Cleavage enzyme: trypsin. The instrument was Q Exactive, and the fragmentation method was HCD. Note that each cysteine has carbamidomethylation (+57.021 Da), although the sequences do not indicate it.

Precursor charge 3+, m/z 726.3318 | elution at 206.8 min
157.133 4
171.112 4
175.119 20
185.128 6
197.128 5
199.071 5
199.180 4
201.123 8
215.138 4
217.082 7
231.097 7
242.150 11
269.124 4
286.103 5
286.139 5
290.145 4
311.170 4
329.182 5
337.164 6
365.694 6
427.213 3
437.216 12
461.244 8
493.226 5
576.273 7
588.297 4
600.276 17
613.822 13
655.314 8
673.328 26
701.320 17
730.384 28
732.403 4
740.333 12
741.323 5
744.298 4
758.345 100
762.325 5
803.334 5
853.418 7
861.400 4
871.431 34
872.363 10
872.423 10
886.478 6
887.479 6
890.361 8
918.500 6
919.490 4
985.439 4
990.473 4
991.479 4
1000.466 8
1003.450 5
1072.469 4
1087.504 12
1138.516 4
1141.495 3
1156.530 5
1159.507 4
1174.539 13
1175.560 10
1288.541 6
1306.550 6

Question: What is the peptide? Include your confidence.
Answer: AGISAGDCASLSSEIGTYFDR - 0.99

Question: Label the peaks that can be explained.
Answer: y6 = 758.35; y7 = 871.43; y1 = 175.12; y5 = 701.32; y4 = 600.28; y10 = 1174.54; y9 = 1087.50; y3 = 437.22; y6-H2O = 740.33; b3 = 242.15; b10-H2O = 872.36; b10 = 890.36; y8 = 1000.47; internal IS = 201.12; internal SE = 217.08; y7-H2O = 853.42; b14-H2O = 1288.54; b14 = 1306.55; y10-H2O = 1156.53; b9 = 803.33; y6-NH3 = 741.32; internal SE-H2O = 199.07; b11 = 1003.45; b4 = 329.18; b11-H2O = 985.44; internal GI = 171.11; y2 = 290.15; b13-H2O = 1159.51; b12-H2O = 1072.47; b4-H2O = 311.17; y7-H2O++ = 427.21

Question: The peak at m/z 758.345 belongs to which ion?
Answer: At m/z 758.345: y6, corresponding to the last 6 residues (GTYFDR), charge 1+.

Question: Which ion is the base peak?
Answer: The identity of the m/z 758.345 peak is y6: the last 6 residues (GTYFDR), charge 1+.